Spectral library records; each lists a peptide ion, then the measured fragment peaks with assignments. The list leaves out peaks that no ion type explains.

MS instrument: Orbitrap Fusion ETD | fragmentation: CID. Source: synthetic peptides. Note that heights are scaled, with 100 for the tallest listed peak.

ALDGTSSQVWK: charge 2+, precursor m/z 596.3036
```
333.191 = 37 y2
432.253 = 16 y3
458.228 = 20 b5
734.369 = 61 y6
835.445 = 17 y7
859.419 = 32 b9
892.462 = 36 y8
989.458 = 14 y9-H2O
1007.491 = 100 y9
```
Conf.: confident